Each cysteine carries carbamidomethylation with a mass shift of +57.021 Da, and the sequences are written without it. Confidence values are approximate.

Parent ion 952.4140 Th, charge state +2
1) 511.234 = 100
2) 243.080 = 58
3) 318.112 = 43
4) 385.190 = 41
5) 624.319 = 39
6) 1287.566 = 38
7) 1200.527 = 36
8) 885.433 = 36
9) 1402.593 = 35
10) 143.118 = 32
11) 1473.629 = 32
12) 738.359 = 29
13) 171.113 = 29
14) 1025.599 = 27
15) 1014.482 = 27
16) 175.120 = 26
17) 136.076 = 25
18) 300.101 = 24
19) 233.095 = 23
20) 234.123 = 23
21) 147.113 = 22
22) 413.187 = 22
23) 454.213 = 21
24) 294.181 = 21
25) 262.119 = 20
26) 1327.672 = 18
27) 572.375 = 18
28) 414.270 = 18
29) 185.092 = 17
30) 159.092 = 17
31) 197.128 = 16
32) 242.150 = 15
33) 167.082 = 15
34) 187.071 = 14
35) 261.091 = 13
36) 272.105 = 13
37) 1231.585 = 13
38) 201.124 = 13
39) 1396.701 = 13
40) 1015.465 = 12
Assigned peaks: y1 +K (147.113); y2 +F (294.181); y3 +C (454.213); y4 +G (511.234); y5 +I (624.319); y6 +N (738.359); y7 +F (885.433); y8 +E (1014.482); y10 +GE (1200.527); y11 +S (1287.566); y12 +D (1402.593); y13 +A (1473.629); b2 +EM (261.091); b3 +G (318.112); b2-H2O (243.080); b3-H2O (300.101); b4-H2O (413.187); a2 (233.095); int GL-CO (143.118); int GL (171.113); int AD (187.071); int FN-CO (234.123); int GLA (242.150); int FN (262.119)
Call: EMGLADSGEEFNIGCFK (prob. 0.99)
Elemental formula: C81H122N20O29S2; Precursor error: +0.3 ppm; Intensity explained: 71%; Bond coverage: 14 of 16; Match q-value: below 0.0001; Taxon: Dreissena polymorpha; Residues whose order the peaks leave open: E1-M2, G8-E9

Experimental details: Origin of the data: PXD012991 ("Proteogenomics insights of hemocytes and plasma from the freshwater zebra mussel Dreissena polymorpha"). The sample material stems from Dreissena polymorpha. Proteogenomic study of zebra mussel hemolymph combining RNA-seq-derived protein databases with shotgun proteomics to discover immune proteins in hemocytes and plasma. Four hemolymph-derived protein samples were analysed. The protease used was trypsin. Which instrument? Q Exactive.